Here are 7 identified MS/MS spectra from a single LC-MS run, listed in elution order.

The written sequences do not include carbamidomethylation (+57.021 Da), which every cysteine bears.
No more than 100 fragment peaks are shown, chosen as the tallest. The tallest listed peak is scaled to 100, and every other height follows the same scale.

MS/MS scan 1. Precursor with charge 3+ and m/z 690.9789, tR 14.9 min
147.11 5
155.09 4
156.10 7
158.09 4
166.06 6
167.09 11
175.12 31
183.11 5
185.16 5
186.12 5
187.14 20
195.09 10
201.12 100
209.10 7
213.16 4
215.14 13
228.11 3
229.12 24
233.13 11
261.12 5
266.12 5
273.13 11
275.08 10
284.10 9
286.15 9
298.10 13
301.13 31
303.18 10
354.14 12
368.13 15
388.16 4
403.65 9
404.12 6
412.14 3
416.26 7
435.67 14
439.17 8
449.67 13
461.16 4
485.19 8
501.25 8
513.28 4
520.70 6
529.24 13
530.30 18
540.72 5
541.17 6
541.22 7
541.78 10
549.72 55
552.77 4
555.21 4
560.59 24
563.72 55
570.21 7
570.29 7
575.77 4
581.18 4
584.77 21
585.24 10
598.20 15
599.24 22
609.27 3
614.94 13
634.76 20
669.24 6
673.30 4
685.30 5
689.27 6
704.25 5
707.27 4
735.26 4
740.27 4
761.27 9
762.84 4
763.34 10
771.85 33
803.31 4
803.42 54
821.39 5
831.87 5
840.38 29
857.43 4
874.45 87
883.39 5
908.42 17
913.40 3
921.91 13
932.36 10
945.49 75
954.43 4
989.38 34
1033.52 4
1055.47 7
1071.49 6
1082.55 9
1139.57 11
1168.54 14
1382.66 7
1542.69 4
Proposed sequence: DIYHCNEGHAALCNLQR
Chance of being right: 99%
Mods: only the fixed ones | Monoisotopic mass: 2069.9160 Da | Explained intensity: 68% | Bond coverage: 14 of 16
Identified fragments:
y1-NH3: 158.09
internal GH-CO: 167.09
y1: 175.12
internal GH: 195.09
a2: 201.12
internal HA: 209.10
b2: 229.12
internal GHA: 266.12
internal YH-CO: 273.13
internal CN: 275.08
y2-NH3: 286.15
internal HC: 298.10
internal YH: 301.13
y2: 303.18
internal LCN: 388.16
internal CNE: 404.12
internal HCN: 412.14
y3: 416.26
internal YHC: 461.16
a4: 501.25
y4-NH3: 513.28
b4: 529.24
y4: 530.30
y9++: 541.78
b9-NH3++: 555.21
y14+++: 560.59
b9++: 563.72
y10++: 570.29
b10++: 599.24
y15+++: 614.94
b11++: 634.76
y5-NH3: 673.30
parent-NH3+++: 685.30
b5: 689.27
y13-H2O++: 762.84
y13-NH3++: 763.34
y13++: 771.85
b6: 803.31
y6: 803.42
y14-NH3++: 831.87
y14++: 840.38
y7-NH3: 857.43
y7: 874.45
y15-NH3++: 913.40
y15++: 921.91
b7: 932.36
y8: 945.49
b8: 989.38
y9: 1082.55
y10: 1139.57
y12: 1382.66
y13: 1542.69

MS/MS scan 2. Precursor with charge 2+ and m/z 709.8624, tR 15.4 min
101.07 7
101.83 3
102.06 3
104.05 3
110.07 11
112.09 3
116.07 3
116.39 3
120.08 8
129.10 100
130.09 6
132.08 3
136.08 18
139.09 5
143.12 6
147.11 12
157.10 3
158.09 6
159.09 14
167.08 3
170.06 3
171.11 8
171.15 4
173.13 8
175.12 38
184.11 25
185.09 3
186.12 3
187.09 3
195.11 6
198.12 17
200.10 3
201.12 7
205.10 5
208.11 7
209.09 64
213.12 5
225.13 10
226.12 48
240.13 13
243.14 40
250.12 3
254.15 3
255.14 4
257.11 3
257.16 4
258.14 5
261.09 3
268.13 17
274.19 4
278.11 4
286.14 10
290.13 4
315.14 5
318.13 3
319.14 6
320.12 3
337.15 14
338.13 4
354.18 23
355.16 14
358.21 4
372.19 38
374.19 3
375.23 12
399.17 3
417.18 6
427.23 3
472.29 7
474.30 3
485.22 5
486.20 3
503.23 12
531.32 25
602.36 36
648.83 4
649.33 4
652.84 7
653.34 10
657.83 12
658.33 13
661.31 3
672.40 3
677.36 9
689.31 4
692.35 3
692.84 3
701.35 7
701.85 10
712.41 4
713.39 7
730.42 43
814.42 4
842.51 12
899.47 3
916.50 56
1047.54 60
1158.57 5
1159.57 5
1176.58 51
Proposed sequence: NKEMWQAGVTVR
Chance of being right: 99%
Mods: none | Monoisotopic mass: 1417.7136 Da | Explained intensity: 67% | Bond coverage: 11 of 11
Identified fragments:
imm. Q: 101.07
imm. E: 102.06
imm. M: 104.05
imm. R-NH3: 112.09
internal GV-CO: 129.10
internal GV: 157.10
y1-NH3: 158.09
imm. W: 159.09
internal VT-CO: 173.13
y1: 175.12
internal QA: 200.10
internal VT: 201.12
b2-H2O: 225.13
b2-NH3: 226.12
internal KE-H2O: 240.13
b2: 243.14
y2-NH3: 257.16
internal KE: 258.14
internal EM: 261.09
y2: 274.19
internal MW-CO: 290.13
internal WQ: 315.14
internal MW: 318.13
b3-H2O: 354.18
b3-NH3: 355.16
y3-NH3: 358.21
b3: 372.19
y3: 375.23
y4: 474.30
b4-H2O: 485.22
b4-NH3: 486.20
b4: 503.23
y5: 531.32
y6: 602.36
y11++: 652.84
y11++ 13C: 653.34
a5: 661.31
b5: 689.31
parent-NH3++: 701.35
parent-NH3++ 13C: 701.85
y7-H2O: 712.41
y7-NH3: 713.39
y7: 730.42
y8-NH3: 899.47
y8: 916.50
y9: 1047.54
y10-H2O: 1158.57
y10-H2O 13C: 1159.57
y10: 1176.58

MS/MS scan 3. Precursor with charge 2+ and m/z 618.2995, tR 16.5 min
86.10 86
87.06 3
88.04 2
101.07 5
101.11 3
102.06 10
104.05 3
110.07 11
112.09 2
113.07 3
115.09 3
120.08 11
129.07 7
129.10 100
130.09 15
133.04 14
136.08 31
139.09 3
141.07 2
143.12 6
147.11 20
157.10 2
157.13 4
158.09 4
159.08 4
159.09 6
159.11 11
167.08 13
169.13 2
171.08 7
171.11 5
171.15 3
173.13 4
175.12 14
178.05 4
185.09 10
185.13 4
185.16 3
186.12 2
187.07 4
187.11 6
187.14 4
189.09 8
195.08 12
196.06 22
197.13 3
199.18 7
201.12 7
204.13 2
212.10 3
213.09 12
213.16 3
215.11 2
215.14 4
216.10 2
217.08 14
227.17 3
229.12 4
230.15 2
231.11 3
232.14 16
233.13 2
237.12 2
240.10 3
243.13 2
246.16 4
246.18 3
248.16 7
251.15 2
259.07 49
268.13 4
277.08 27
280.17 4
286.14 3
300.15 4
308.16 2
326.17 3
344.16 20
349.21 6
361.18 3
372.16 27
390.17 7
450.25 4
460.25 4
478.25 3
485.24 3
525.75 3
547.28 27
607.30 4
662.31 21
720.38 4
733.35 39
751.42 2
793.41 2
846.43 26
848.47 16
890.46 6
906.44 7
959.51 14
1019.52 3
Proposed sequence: EM[Oxidation]ILADSVEGR
Chance of being right: 99%
Mods: oxidation on M2 | Monoisotopic mass: 1234.5864 Da | Explained intensity: 43% | Bond coverage: 9 of 10
Identified fragments:
imm. L/I: 86.10
imm. D: 88.04
a1: 102.06
imm. M: 104.05
imm. R-NH3: 112.09
y1-NH3: 158.09
y1: 175.12
b2-CH4SO: 213.09
y2-NH3: 215.11
y2: 232.14
b2-H2O: 259.07
internal VEG-H2O: 268.13
b2: 277.08
internal VEG: 286.14
internal LAD: 300.15
b3-CH4SO: 326.17
y3: 361.18
b3-H2O: 372.16
b3: 390.17
y4: 460.25
b4-H2O: 485.24
y5: 547.28
y6: 662.31
y7: 733.35
y8: 846.43
y9: 959.51

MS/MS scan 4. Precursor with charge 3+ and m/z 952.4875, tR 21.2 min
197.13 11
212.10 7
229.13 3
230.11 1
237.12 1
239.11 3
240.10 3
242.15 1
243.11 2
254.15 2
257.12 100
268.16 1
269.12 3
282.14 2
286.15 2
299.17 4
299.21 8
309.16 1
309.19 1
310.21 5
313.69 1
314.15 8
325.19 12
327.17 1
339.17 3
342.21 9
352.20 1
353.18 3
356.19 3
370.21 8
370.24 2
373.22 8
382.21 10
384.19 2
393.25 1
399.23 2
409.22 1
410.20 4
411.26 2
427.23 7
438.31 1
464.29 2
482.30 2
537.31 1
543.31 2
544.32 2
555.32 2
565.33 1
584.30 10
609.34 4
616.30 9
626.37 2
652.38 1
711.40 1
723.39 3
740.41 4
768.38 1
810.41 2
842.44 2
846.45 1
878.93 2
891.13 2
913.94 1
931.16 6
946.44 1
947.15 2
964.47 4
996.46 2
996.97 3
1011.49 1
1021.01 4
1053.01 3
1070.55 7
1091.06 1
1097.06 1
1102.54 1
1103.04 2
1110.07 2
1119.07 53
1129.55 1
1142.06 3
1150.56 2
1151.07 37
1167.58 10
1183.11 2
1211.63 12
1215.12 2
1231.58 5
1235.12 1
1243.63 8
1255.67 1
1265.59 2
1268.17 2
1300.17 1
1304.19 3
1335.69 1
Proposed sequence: ANALGKPVITATQMLDSM[Oxidation]QENPRPTR
Chance of being right: 90%
Mods: oxidation on M18 | Monoisotopic mass: 2854.4429 Da | Explained intensity: 81% | Bond coverage: 12 of 25
Identified fragments:
internal PV: 197.13
internal NP: 212.10
a3: 229.13
internal TQ: 230.11
b3-H2O: 239.11
b3-NH3: 240.10
internal ALG: 242.15
b3: 257.12
internal NAL: 299.17
internal LGK: 299.21
internal PVI: 310.21
y5++: 313.69
a4: 342.21
b4-H2O: 352.20
b4-NH3: 353.18
y3-NH3: 356.19
b4: 370.21
internal ALGK: 370.24
y3: 373.22
a5: 399.23
b5-H2O: 409.22
b5-NH3: 410.20
internal PVIT: 411.26
b5: 427.23
internal KPVI: 438.31
internal PVITA: 482.30
b6-H2O: 537.31
b6: 555.32
y10-CH4SO++: 584.30
y5-NH3: 609.34
y10++: 616.30
y5: 626.37
b7: 652.38
y6-NH3: 723.39
y6: 740.41
parent-CH4SO+++: 931.16
y17-CH4SO++: 964.47
y17++: 996.46
y17++ 13C: 996.97
y18-CH4SO++: 1021.01
y18++: 1053.01
y19++: 1102.54
y19++ 13C: 1103.04
y20-CH4SO++: 1119.07
y20-H2O++: 1142.06
y20++: 1151.07
y10-CH4SO: 1167.58
y21-CH4SO++: 1183.11
y22-CH4SO++: 1211.63
y21++: 1215.12
y10: 1231.58
y22-NH3++: 1235.12
y22++: 1243.63
y23-CH4SO++: 1268.17
y23++: 1300.17
y24++: 1335.69

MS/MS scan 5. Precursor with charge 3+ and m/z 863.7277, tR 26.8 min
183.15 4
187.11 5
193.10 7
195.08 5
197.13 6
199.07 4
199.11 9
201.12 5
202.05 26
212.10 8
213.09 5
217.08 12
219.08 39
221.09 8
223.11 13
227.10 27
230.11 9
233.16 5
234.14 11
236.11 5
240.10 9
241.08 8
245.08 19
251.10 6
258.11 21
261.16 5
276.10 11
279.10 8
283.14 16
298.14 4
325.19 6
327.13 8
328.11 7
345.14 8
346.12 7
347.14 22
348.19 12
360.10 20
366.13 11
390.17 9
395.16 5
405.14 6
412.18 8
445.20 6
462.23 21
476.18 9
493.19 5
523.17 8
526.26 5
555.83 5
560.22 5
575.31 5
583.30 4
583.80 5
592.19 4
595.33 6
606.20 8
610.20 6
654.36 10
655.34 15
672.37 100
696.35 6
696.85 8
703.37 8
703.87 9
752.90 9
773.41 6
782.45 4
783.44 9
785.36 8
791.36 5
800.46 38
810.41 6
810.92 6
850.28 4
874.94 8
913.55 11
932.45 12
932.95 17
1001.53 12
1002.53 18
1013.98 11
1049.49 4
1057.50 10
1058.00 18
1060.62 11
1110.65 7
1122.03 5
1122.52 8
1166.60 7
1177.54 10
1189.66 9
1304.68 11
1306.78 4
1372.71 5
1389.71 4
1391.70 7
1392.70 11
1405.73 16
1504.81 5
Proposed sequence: AM[Oxidation]QESYDEDVTDEFIKPINNSK
Chance of being right: 99%
Mods: oxidation on M2 | Monoisotopic mass: 2588.1588 Da | Explained intensity: 71% | Bond coverage: 19 of 21
Identified fragments:
internal ES-H2O: 199.07
internal VT: 201.12
internal ES: 217.08
b2: 219.08
y4-NH3++: 223.11
internal QE-CO: 230.11
internal FI-CO: 233.16
y2: 234.14
internal QE-H2O: 240.10
internal DE: 245.08
internal SY: 251.10
internal QE: 258.11
internal FI: 261.16
internal M[Oxidation]Q: 276.10
internal YD: 279.10
b3-CH4SO: 283.14
internal PIN: 325.19
internal QES-H2O: 327.13
internal TDE-H2O: 328.11
internal QES: 345.14
internal TDE: 346.12
b3: 347.14
y3: 348.19
internal DED: 360.10
internal SYD: 366.13
internal M[Oxidation]QE: 405.14
b4-CH4SO: 412.18
y4-NH3: 445.20
y4: 462.23
b4: 476.18
internal TDEF: 493.19
internal YDED: 523.17
internal PINNS: 526.26
y5: 575.31
y10++: 595.33
y6-H2O: 654.36
y6-NH3: 655.34
y6: 672.37
y12++: 703.37
y12++ 13C: 703.87
y13++: 752.90
y7-H2O: 782.45
y7-NH3: 783.44
y7: 800.46
y14++: 810.41
y14++ 13C: 810.92
y15++: 874.94
y8: 913.55
y16++: 932.45
y16++ 13C: 932.95
y17++: 1013.98
y18++: 1057.50
y18++ 13C: 1058.00
y9: 1060.62
y19++: 1122.03
y19++ 13C: 1122.52
y20-NH3++: 1177.54
y10: 1189.66
y11: 1304.68
y12: 1405.73
y13: 1504.81

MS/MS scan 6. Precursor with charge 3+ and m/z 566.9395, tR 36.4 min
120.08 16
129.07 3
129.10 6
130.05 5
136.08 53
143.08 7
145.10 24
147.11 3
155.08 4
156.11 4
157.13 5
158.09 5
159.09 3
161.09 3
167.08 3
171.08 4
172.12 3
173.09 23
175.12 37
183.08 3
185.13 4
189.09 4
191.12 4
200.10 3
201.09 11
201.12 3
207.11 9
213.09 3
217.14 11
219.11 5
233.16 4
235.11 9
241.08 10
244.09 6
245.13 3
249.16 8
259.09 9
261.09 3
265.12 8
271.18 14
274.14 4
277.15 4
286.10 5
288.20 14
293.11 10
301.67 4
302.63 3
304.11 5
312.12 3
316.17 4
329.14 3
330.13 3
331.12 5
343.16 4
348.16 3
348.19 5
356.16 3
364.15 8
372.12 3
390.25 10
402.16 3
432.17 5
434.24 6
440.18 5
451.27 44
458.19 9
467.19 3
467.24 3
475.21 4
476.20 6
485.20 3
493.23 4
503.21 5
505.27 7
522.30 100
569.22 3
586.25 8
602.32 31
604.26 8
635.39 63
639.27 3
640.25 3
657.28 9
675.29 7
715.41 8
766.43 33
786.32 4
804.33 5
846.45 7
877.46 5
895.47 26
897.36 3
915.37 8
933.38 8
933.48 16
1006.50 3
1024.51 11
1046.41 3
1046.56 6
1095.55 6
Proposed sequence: TATSDQAEEMLAYIR
Chance of being right: 99%
Mods: none | Monoisotopic mass: 1697.7931 Da | Explained intensity: 75% | Bond coverage: 12 of 14
Identified fragments:
imm. Y: 136.08
a2: 145.10
b2-H2O: 155.08
internal LA-CO: 157.13
y1-NH3: 158.09
internal TS-CO: 161.09
internal TS-H2O: 171.08
b2: 173.09
y1: 175.12
internal AE-H2O: 183.08
internal LA: 185.13
internal TS: 189.09
internal QA: 200.10
internal AE: 201.09
internal AY-CO: 207.11
internal ML-CO: 217.14
internal AY: 235.11
internal EE-H2O: 241.08
internal DQ: 244.09
internal ML: 245.13
internal YI-CO: 249.16
internal EE: 259.09
internal EM: 261.09
y2-NH3: 271.18
b3: 274.14
internal YI: 277.15
internal TSD-H2O: 286.10
y2: 288.20
internal TSD: 304.11
internal AEE-H2O: 312.12
internal MLA: 316.17
internal QAE: 329.14
internal AEE: 330.13
internal SDQ: 331.12
b4-H2O: 343.16
internal LAY: 348.19
internal SDQA: 402.16
internal TSDQ: 432.17
y3-NH3: 434.24
y3: 451.27
b5-H2O: 458.19
b5: 476.20
y4-NH3: 505.27
y4: 522.30
b6-H2O: 586.25
b6: 604.26
y5: 635.39
b7-H2O: 657.28
b7: 675.29
y6: 766.43
b8-H2O: 786.32
b8: 804.33
y7-H2O: 877.46
y7: 895.47
b9-H2O: 915.37
b9: 933.38
y8-H2O: 1006.50
y8: 1024.51
b10-H2O: 1046.41
y9: 1095.55

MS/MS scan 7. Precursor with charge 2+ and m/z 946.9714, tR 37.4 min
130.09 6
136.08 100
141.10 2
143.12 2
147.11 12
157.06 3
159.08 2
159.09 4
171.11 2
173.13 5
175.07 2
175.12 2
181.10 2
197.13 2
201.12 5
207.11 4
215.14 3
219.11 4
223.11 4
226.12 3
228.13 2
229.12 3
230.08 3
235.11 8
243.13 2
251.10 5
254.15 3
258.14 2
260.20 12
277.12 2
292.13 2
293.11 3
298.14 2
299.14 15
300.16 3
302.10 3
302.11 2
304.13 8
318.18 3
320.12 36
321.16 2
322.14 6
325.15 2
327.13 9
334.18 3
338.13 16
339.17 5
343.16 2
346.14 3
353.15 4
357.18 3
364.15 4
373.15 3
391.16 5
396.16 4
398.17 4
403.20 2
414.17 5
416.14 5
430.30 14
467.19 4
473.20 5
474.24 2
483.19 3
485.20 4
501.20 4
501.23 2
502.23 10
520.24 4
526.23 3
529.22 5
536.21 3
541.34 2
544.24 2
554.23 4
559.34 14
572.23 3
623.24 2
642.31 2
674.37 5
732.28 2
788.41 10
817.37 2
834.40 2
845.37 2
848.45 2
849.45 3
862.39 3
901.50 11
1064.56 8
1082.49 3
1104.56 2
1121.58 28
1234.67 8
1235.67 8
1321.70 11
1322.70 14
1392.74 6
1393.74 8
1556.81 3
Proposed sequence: SSYYASLGYLNDEGIIK
Chance of being right: 99%
Mods: none | Monoisotopic mass: 1891.9204 Da | Explained intensity: 77% | Bond coverage: 14 of 16
Identified fragments:
y1-NH3: 130.09
imm. Y: 136.08
internal LG-CO: 143.12
y1: 147.11
b2-H2O: 157.06
internal AS: 159.08
internal LG: 171.11
internal SL-CO: 173.13
b2: 175.07
internal SL: 201.12
internal YA-CO: 207.11
internal SY-CO: 223.11
internal LN: 228.13
internal ND: 230.08
internal YA: 235.11
internal SY: 251.10
internal SLG: 258.14
y2: 260.20
internal YY-CO: 299.14
internal EGI: 300.16
internal DEG: 302.10
internal YAS-H2O: 304.13
b3-H2O: 320.12
internal YAS: 322.14
internal YY: 327.13
internal LGY: 334.18
b3: 338.13
internal LND: 343.16
internal SYY-H2O: 396.16
internal YYA: 398.17
internal SYY: 414.17
internal NDEG: 416.14
y4: 430.30
a4: 473.20
b4-H2O: 483.19
internal SYYA: 485.20
b4: 501.20
y5-H2O: 541.34
a5: 544.24
b5-H2O: 554.23
y5: 559.34
b5: 572.23
y6: 674.37
y7: 788.41
y8: 901.50
y9: 1064.56
y10-NH3: 1104.56
y10: 1121.58
y11: 1234.67
y11 13C: 1235.67
y12: 1321.70
y12 13C: 1322.70
y13: 1392.74
y13 13C: 1393.74

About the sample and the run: The digest was prepared with trypsin. Mass spectrometer Q Exactive, fragmentation HCD.